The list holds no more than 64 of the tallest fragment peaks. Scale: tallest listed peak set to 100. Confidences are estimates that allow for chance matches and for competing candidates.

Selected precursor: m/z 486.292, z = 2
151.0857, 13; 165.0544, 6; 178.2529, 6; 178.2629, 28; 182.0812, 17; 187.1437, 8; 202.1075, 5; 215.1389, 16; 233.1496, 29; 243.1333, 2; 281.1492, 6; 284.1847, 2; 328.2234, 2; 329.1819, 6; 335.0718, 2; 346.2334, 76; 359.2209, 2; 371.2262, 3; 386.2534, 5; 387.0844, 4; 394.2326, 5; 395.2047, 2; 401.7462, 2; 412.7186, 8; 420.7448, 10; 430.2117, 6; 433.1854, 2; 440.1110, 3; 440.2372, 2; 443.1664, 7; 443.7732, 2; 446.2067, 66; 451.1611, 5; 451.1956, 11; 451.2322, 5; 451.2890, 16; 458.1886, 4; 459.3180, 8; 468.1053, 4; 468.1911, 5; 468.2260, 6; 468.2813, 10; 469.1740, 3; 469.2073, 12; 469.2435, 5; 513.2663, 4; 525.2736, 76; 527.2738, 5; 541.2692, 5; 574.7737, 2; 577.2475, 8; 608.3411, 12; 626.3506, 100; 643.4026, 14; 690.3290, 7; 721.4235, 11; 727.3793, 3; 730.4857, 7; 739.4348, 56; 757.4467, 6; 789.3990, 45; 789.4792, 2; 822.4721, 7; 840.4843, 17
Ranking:
  TINPSIITL [confident, 99%]
Mods: none; Molecular formula: C44H78N10O14; Intensity explained: 45%; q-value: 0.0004; Protein: Alpha-2,8-sialyltransferase 8F (ST8SIA6, P61647); Location: 234-242; Observed mass: 970.569 Da; Order taken from the database: T1-I2, P4-S5
Marked peaks: {"y2": 233.1496, "y3": 346.2334, "y4": 459.3180, "y6": 643.4026, "y7": 757.4467, "b2": 215.1389, "b3": 329.1819, "b5": 513.2663, "b6": 626.3506, "b7": 739.4348, "b8": 840.4843, "y3-H2O": 328.2234, "b6-H2O": 608.3411, "b7-H2O": 721.4235, "b8-H2O": 822.4721, "a2": 187.1437}
Looks chimeric with: GAMGIM[+15.9949]LVY/2 at m/z 485.74, with y1 182.0812, y2 281.1492, y3 394.2326, b5 430.2117, y4 541.2692, b6 577.2475, b7 690.3290, b8 789.3990

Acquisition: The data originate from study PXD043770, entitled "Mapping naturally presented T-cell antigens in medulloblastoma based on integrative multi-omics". Organism(s): Homo sapiens. Conditions of this sample: material: brain tumor tissue; clinical group: medulloblastoma; extract: HLA class I immunoprecipitation (W6/32). No enzymatic digestion preceded the measurement of these peptides. Setup: Orbitrap Fusion Lumos, CID.